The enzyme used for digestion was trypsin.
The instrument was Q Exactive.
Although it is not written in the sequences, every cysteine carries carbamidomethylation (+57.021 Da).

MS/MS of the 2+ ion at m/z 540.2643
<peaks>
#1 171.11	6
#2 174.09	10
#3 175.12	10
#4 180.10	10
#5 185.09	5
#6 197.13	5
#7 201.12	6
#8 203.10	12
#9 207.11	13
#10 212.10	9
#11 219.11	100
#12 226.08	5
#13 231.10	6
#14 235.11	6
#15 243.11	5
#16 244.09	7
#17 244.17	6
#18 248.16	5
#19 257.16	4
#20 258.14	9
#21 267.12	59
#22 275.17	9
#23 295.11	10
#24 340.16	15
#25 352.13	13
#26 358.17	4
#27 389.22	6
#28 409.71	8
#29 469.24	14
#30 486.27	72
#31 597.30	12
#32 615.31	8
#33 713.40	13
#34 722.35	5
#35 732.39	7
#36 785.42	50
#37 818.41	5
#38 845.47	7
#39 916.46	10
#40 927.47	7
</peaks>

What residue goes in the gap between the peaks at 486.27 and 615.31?
Measured gap 129.04 versus residue mass 129.04: a match to glutamate (E).

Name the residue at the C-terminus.
K (lysine).

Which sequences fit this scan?
YMGLEPNQK
ID confidence: 99%
Runners-up: none

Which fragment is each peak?
171.11 is int(GL); 212.10 is int(PN); 243.11 is int(NQ); 257.16 is y2-H2O+; 258.14 is y2-NH3+; 267.12 is a2+; 275.17 is y2+; 295.11 is b2+; 340.16 is int(PNQ); 352.13 is b3+; 389.22 is y3+; 469.24 is y4-NH3+; 486.27 is y4+; 597.30 is y5-H2O+; 615.31 is y5+; 785.42 is y7+; 916.46 is y8+

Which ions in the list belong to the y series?
y2, y3, y4, y5, y7 and y8.

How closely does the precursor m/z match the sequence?
Computed m/z 540.2631, giving +2.1 ppm error.

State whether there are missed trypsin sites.
Zero.